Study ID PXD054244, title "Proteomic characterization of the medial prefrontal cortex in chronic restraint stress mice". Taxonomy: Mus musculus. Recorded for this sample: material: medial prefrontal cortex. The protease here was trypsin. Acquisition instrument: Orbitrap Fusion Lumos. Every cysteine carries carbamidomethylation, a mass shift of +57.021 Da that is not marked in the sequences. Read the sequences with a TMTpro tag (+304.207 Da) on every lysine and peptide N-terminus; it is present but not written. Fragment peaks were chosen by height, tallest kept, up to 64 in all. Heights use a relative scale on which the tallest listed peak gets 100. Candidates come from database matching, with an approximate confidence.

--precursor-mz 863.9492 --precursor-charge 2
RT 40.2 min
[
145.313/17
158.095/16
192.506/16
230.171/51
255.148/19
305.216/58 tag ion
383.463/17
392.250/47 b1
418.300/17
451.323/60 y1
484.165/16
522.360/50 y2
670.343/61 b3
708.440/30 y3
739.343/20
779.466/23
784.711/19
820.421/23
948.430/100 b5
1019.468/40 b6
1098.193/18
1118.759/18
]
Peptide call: SYDYDAWAK
P(correct): 0.90
Theoretical neutral mass: 1725.8859 Da; Error: -1.2 ppm; Share of listed intensity explained: 60%; Bonds covered: 6 of 8; Protein match: RNA polymerase II-associated protein 3 (Rpap3, Q9D706); Residues: 88-96; Species: Mus musculus; Order not fixed by the main ion series: Y2-D3, Y4-D5